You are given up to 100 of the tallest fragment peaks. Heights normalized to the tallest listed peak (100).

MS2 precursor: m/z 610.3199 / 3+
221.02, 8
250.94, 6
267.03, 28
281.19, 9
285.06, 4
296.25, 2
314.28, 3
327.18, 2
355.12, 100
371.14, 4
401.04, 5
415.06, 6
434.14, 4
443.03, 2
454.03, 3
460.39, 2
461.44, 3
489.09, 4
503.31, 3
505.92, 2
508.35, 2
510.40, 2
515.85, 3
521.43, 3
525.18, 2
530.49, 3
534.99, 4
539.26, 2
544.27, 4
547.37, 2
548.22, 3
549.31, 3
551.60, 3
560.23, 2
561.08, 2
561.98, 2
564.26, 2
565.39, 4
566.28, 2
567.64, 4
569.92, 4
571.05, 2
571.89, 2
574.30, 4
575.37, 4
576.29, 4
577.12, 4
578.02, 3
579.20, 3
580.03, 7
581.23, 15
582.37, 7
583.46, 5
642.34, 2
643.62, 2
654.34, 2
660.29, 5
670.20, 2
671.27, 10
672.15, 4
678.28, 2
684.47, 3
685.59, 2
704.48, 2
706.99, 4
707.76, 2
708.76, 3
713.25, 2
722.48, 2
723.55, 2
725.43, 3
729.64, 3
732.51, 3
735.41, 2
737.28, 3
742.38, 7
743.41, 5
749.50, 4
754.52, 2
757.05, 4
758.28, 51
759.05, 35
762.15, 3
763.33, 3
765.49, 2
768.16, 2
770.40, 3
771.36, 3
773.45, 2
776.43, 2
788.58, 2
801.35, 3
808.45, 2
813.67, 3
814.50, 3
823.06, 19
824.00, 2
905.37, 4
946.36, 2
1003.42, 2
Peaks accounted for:
* 671.27 = y6+
* 742.38 = y7+
* 905.37 = y8+
* 758.28 = y13++
* 823.06 = y14++
* 581.23 = y15+++
* 672.15 = y6+ iso1
Leading candidate: SPEPVR[Label:13C(6)15N(4)]FTYAGC[Carbamidomethyl]LSVK[Label:13C(6)15N(2)] - near certain, 99%
PTMs: a heavy SILAC label on R6, carbamidomethylation on C12 and a heavy SILAC label on K16
Calculated monoisotopic mass: 1827.9308 Da
Mass error: +3.8 ppm
Measured neutral mass: 1827.938 Da
Residues whose order the peaks leave open: P4-T8, G11-K16

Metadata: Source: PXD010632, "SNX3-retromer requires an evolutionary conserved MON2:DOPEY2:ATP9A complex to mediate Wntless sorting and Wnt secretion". Sample: Homo sapiens. Recorded for this sample: strain: RPE-1; material: cell lysate; extract: GFP nanotrap immunoprecipitation; silac channels: GFP (light), GFP-SNX3 (medium), GFP-SNX12 (heavy). Peptides were generated by digestion with trypsin. Data were collected with CID fragmentation on LTQ Orbitrap Velos. Fragment m/z values are accurate only to about 0.5.